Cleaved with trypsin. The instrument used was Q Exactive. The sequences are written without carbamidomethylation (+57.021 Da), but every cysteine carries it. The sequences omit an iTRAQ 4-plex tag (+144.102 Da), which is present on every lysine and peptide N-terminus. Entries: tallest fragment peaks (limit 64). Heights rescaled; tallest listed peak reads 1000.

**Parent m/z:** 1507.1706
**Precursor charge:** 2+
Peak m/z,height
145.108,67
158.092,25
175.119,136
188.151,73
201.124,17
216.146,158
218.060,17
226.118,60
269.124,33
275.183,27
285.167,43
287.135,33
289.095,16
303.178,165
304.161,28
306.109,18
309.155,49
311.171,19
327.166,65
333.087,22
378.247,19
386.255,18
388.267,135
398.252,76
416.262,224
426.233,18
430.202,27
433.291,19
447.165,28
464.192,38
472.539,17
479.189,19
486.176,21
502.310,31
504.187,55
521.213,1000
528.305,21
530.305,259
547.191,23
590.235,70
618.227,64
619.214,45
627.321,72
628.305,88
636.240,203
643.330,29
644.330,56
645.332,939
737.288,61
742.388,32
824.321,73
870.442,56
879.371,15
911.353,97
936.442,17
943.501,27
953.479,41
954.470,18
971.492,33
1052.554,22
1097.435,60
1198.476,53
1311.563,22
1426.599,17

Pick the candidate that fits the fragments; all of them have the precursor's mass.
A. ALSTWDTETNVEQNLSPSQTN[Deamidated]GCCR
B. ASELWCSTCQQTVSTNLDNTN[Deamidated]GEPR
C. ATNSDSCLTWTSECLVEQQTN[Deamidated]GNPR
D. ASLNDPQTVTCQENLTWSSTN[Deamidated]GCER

Choose D, ASLNDPQTVTCQENLTWSSTN[Deamidated]GCER.

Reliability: 99%
Interpreted peaks:
m/z 145.11: tag ion
m/z 158.09: y1-NH3
m/z 175.12: y1
m/z 188.15: a1
m/z 201.12: internal-SL
m/z 216.15: b1
m/z 218.06: internal-GC
m/z 226.12: internal-PQ
m/z 275.18: a2
m/z 285.17: b2-H2O
m/z 287.14: y2-NH3
m/z 289.10: internal-CQ
m/z 303.18: b2
m/z 304.16: y2
m/z 309.16: internal-PQT-H2O
m/z 327.17: internal-PQT
m/z 333.09: internal-N[Deamidated]GC
m/z 388.27: a3
m/z 398.25: b3-H2O
m/z 416.26: b3
m/z 426.23: internal-PQTV
m/z 447.17: y3-NH3
m/z 464.19: y3
m/z 502.31: a4
m/z 504.19: y4-NH3
m/z 521.21: y4
m/z 530.31: b4
m/z 618.23: y5-H2O
m/z 619.21: y5-NH3
m/z 627.32: b5-H2O
m/z 628.31: b5-NH3
m/z 636.24: y5
m/z 645.33: b5
m/z 737.29: y6
m/z 742.39: b6
m/z 824.32: y7
m/z 870.44: b7
m/z 911.35: y8
m/z 943.50: a8
m/z 953.48: b8-H2O
m/z 954.47: b8-NH3
m/z 971.49: b8
m/z 1052.55: b9-H2O
m/z 1097.44: y9
m/z 1198.48: y10
m/z 1311.56: y11